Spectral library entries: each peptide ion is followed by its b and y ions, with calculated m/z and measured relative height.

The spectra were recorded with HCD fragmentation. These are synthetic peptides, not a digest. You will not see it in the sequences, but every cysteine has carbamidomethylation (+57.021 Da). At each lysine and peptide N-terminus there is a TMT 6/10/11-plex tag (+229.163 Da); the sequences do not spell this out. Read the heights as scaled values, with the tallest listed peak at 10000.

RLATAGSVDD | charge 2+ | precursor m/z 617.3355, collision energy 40
134.04,1801 (y1)|249.07,4900 (y2)|348.14,300 (y3)|371.74,1200 (b5++)|386.27,1801 (b1)
400.25,4199 (b6++)|443.77,10000 (b7++)|493.30,1801 (b8++)|499.36,300 (b2)|550.82,8701 (b9++)
570.39,400 (b3)|671.44,600 (b4)|742.48,700 (b5)|799.50,2100 (b6)|886.53,3899 (b7)
985.60,200 (b8)|1100.63,200 (b9)

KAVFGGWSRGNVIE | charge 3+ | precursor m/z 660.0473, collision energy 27
148.06,1316 (y1)|261.14,1448 (y2)|294.22,921 (b1++)|329.74,1579 (b2++)|379.27,6973 (b3++)
452.80,3027 (b4++)|481.32,1053 (b5++)|509.83,527 (b6++)|602.87,790 (b7++)|646.38,790 (b8++)
660.84,10000 (y12++)|724.43,263 (b9++)|774.41,263 (y7)|809.96,527 (b11++)|859.50,2370 (b12++)
916.04,790 (b13++)|1017.51,527 (y9)|1074.53,1053 (y10)|1221.60,1316 (y11)|1320.67,263 (y12)

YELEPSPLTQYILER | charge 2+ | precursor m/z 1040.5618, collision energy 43
175.12,4600 (y1)|304.16,600 (y2)|393.23,4700 (b1)|417.25,800 (y3)|522.28,10000 (b2)
530.33,600 (y4)|635.36,2800 (b3)|693.39,500 (y5)|764.40,3701 (b4)|821.45,300 (y6)
861.46,400 (b5)|922.50,300 (y7)|948.49,1400 (b6)|1132.64,400 (y9)|1158.62,200 (b8)
1219.67,100 (y10)|1316.72,1300 (y11)|1445.76,100 (y12)|1558.85,100 (y13)

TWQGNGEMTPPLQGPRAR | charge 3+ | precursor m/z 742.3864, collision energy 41
175.12,5801 (y1)|246.16,1400 (y2)|278.67,700 (y5++)|331.22,5698 (b1)|447.77,5298 (y8++)
496.29,10000 (y9++)|517.30,5200 (b2)|546.82,1300 (y10++)|556.33,1899 (y5)|612.34,1100 (y11++)
645.36,5498 (b3)|684.39,1200 (y6)|702.38,3601 (b4)|816.42,2700 (b5)|873.44,4099 (b6)
894.53,3999 (y8)|991.58,3899 (y9)|1002.48,8501 (b7)|1133.52,1600 (b8)

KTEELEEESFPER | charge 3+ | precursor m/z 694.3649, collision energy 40
175.12,10000 (y1)|201.11,100 (y3++)|294.22,1100 (b1++)|304.16,400 (y2)|344.74,900 (b2++)
401.21,4099 (y3)|409.26,4500 (b3++)|473.78,9502 (b4++)|530.33,3899 (b5++)|548.28,1700 (y4)
587.43,800 (b1)|594.85,8301 (b6++)|635.31,4700 (y5)|659.37,7002 (b7++)|688.48,200 (b2)
723.89,4600 (b8++)|764.36,2700 (y6)|767.41,1801 (b9++)|817.52,700 (b3)|893.40,2700 (y7)
946.56,1400 (b4)|953.99,500 (b12++)|1022.44,1700 (y8)|1059.65,500 (b5)|1135.53,1700 (y9)
1188.69,600 (b6)|1264.57,1000 (y10)|1317.73,300 (b7)|1393.61,500 (y11)|1446.77,200 (b8)
1494.66,1100 (y12)|1533.80,100 (b9)

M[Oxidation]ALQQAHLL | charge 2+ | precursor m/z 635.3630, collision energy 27
245.19,300 (y2)|382.24,1500 (y3)|453.28,300 (y4)|513.27,10000 (b7++)|561.33,300 (b3)
569.82,5698 (b8++)|581.34,100 (y5)|689.39,300 (b4)|817.44,400 (b5)|888.48,1300 (b6)

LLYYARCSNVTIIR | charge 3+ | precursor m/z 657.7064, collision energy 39
175.12,10000 (y1)|288.20,1400 (y2)|301.21,2800 (y5++)|343.25,6001 (b1)|401.29,500 (y3)
456.34,5200 (b2)|502.33,1801 (y4)|505.31,1400 (b6++)|601.40,900 (y5)|619.40,4900 (b3)
628.84,400 (b8++)|676.86,600 (y11++)|685.86,3799 (b9++)|715.45,1300 (y6)|735.39,1801 (b10++)
758.39,800 (y12++)|782.46,2500 (b4)|785.92,3899 (b11++)|802.48,1801 (y7)|814.93,1700 (y13++)
842.46,1000 (b12++)|853.50,900 (b5)|899.00,600 (b13++)|962.51,1899 (y8)

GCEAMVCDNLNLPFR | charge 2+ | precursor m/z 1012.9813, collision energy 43
175.12,8198 (y1)|287.19,3301 (b1)|322.19,600 (y2)|419.24,7202 (y3)|447.22,3101 (b2)
532.32,1801 (y4)|576.26,8599 (b3)|646.37,600 (y5)|647.30,10000 (b4)|759.45,900 (y6)
778.34,9800 (b5)|873.49,6299 (y7)|877.41,3999 (b6)|1148.55,1100 (y9)|1152.47,2100 (b8)
1247.62,600 (y10)|1266.51,900 (b9)